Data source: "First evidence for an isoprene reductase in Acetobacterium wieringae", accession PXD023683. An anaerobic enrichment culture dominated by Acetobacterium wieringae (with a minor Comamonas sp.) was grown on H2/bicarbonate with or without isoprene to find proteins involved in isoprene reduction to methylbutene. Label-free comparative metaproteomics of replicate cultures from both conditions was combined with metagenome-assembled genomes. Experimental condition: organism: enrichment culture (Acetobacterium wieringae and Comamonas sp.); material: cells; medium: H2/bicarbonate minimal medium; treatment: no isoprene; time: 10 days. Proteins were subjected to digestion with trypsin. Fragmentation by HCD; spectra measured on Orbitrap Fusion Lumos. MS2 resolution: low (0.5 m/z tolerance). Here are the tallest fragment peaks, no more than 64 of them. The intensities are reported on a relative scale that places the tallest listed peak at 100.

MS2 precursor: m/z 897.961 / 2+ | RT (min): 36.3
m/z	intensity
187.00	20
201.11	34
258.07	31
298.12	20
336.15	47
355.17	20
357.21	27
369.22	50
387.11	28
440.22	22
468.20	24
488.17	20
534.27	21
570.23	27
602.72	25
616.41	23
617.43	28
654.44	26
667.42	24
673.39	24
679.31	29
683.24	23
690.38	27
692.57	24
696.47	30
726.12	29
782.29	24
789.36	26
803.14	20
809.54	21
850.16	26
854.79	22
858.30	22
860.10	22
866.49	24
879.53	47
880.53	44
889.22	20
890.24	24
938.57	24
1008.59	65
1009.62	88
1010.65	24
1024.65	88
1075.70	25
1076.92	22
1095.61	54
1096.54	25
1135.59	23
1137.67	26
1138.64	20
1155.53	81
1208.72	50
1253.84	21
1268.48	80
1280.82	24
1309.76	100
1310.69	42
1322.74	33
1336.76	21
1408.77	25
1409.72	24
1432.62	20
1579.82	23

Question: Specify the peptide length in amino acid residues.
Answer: Peptide length = 18 residues.

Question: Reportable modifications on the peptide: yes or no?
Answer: Modifications to report: none.

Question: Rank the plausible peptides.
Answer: EGAEVGDISAGLSYSVIK
Conf.: firm, 99%
Runners-up: none in contention

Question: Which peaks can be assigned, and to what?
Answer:
b2	187.00
b3	258.07
b4-18	369.22
b4	387.11
b5-18	468.20
y6-17	679.31
y6	696.47
y7	809.54
b9	858.30
y8	866.49
parent-18^2	889.22
y10	1024.65
y11	1137.67
y11 M+1	1138.64
y13	1309.76
y13 M+1	1310.69
y14	1408.77
y14 M+1	1409.72

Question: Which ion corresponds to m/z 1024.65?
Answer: m/z 1024.65 is assigned as y10, that is, the last 10 residues (SAGLSYSVIK), charge 1+.

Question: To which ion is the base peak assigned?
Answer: m/z 1309.76 is labelled y13, which refers to the last 13 residues (GDISAGLSYSVIK), charge 1+.